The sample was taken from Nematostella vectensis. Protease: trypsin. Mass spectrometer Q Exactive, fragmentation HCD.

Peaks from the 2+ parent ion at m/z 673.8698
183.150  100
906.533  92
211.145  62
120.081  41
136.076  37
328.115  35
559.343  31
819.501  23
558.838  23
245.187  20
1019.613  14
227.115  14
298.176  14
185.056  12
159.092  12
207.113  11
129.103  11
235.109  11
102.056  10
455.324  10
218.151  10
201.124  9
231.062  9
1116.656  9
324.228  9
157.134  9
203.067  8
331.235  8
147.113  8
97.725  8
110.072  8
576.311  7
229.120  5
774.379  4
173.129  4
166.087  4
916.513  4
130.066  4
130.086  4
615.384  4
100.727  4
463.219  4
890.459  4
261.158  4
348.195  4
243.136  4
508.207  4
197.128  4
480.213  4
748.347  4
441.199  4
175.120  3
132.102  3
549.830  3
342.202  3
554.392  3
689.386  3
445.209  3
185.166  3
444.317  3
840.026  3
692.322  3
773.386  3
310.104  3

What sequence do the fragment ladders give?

Precursor m/z 673.8698, charge 2+, neutral mass 1345.725 Da.

y-ion ladder, read starting at the C-terminus, from H2O plus a proton (19.018):
y1 147.113: +128.095 = K
y2 218.151: +71.038 = A
y3 331.235: +113.084 = L/I
y4 444.317: +113.082 = L/I
y5 559.343: +115.026 = D
y7 819.501: +260.158 = a gap that fits F + L/I (order open)
y8 906.533: +87.032 = S
y9 1019.613: +113.080 = L/I
Whole peptide (MH+) minus the last y ion: 327.12 = a gap, not read here

b series, N-terminal end first, starting from the mass of a proton (1.007):
b2 231.062: +230.055 = maybe D + D
b3 328.115: +97.053 = P
b4 441.199: +113.084 = L/I

Putting the steps together: <gap 230.055>PLS<gap 260.158>DLLAK. This is not a full sequence. Mass does not tell L from I, so L stands for either.

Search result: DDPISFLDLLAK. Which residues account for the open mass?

The gap of 230.055 is DD, calculated 230.054.
The gap of 260.158 is FL, calculated 260.152.
Total: 1345.713 Da calculated, 1345.725 Da from the precursor.

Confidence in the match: confident
Interpreted peaks: immonium F = 120.081; y1-H2O = 129.103; y1-NH3 = 130.086; y1 = 147.113; int. PI-CO = 183.150; y2-NH3 = 201.124; a2 = 203.067; int. SF-CO = 207.113; int. PI = 211.145; y2 = 218.151; int. LD = 229.120; b2 = 231.062; int. SF = 235.109; int. FL = 261.158; int. PIS = 298.176; b3-H2O = 310.104; b3 = 328.115; y3 = 331.235; int. LDL = 342.202; int. ISF = 348.195; b4 = 441.199; y4 = 444.317; int. SFLD = 463.219; y10-H2O^2+ = 549.830; y10^2+ = 558.838; y5 = 559.343; y7 = 819.501; y8 = 906.533; y9 = 1019.613